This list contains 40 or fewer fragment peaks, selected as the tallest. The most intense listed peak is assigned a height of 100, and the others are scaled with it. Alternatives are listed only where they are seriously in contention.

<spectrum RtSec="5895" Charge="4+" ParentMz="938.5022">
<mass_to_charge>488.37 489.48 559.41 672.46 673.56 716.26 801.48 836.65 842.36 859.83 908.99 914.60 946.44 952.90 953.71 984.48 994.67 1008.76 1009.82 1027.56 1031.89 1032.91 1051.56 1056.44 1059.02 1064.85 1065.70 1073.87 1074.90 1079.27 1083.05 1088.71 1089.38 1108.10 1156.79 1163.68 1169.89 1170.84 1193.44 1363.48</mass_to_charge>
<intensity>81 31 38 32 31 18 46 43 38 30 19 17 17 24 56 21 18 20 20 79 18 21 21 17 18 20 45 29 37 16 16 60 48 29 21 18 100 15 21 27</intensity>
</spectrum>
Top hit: KGNYSERVGAGAPVYLAAVLEYLTAEILELAGNAAR via the M+1 peak
Est. probability: 35%
Other possibilities: -
Explained peaks: [(488.37, "y5"), (559.41, "y6"), (672.46, "y7"), (801.48, "y8"), (914.60, "y9"), (1027.56, "y10"), (1156.79, "y11"), (952.90, "b19++"), (1073.87, "b21++"), (716.26, "b21+++"), (946.44, "b27+++"), (1088.71, "b31+++"), (1064.85, "b21-H2O++ or b30+++"), (489.48, "y5 isotope")]

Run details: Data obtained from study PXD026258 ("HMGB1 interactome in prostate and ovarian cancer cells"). The sample originates from Homo sapiens. Experimental condition: material: cancer cells. Cleavage enzyme: trypsin. Instrument used: LTQ Orbitrap Velos. Fragmentation used: CID. MS2 resolution: low (0.5 m/z tolerance).